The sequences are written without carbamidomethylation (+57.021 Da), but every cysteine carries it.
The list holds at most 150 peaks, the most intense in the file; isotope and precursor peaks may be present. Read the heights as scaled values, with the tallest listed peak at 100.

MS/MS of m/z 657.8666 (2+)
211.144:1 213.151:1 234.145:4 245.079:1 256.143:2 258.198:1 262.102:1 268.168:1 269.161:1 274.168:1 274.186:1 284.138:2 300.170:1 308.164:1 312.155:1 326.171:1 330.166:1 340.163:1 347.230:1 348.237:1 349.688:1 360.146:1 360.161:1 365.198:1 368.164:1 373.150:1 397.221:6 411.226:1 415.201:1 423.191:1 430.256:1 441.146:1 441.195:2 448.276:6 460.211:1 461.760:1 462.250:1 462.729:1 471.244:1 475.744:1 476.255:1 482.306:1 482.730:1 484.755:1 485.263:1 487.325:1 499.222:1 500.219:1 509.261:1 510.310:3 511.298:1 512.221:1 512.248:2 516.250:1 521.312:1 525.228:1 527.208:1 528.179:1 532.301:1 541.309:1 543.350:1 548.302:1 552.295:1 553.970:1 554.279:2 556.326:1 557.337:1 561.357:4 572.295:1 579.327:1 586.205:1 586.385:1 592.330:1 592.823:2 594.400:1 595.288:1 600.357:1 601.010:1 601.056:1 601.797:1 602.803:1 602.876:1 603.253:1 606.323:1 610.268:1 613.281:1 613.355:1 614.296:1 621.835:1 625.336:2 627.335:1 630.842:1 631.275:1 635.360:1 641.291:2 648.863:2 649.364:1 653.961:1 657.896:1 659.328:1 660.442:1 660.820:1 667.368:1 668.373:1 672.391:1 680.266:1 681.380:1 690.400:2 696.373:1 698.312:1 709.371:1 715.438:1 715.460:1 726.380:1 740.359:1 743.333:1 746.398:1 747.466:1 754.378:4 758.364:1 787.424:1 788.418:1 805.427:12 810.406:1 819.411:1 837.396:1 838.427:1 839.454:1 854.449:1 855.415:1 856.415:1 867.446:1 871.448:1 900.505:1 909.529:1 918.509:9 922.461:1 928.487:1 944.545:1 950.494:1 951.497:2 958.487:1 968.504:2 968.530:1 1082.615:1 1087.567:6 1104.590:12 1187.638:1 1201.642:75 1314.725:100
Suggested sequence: LPWLDEITISK
Reliability: 99%
Formula: C62H99N13O18 | Theoretical neutral mass: 1313.7231 Da | Precursor mass error: -3.4 ppm | Intensity explained: 82% | Cleavages seen: 9 of 10 | Residues the ladder does not order: S10-K11
Annotation: 234.15 -> y2 | 347.23 -> y3 | 448.28 -> y4 | 561.36 -> y5 | 690.40 -> y6 | 805.43 -> y7 | 918.51 -> y8 | 1104.59 -> y9 | 1201.64 -> y10 | 211.14 -> b2 | 397.22 -> b3 | 510.31 -> b4 | 625.34 -> b5 | 754.38 -> b6 | 867.45 -> b7 | 968.50 -> b8 | 430.26 -> y4-H2O | 543.35 -> y5-H2O | 672.39 -> y6-H2O | 787.42 -> y7-H2O | 900.51 -> y8-H2O | 1087.57 -> y9-NH3 | 592.33 -> y10-H2O 2+ | 950.49 -> b8-H2O | 726.38 -> a6 | 648.86 -> parent-H2O 2+ | 1314.73 -> parent | 256.14 -> int. PW-CO | 284.14 -> int. PW | 300.17 -> int. WL | 471.24 -> int. LDEI | 512.25 -> int. PWLD | 641.29 -> int. PWLDE | 348.24 -> y3 isotope | 649.36 -> parent-H2O 2+ isotope

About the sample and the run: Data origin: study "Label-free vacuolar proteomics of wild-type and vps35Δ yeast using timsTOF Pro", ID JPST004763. The sample analysed here came from Saccharomyces cerevisiae. Conditions of this sample: strain: BY4741; material: isolated vacuoles; genotype: vps35 deletion; time: stationary phase. Proteolytic enzyme: trypsin. Source instrument: timsTOF Pro.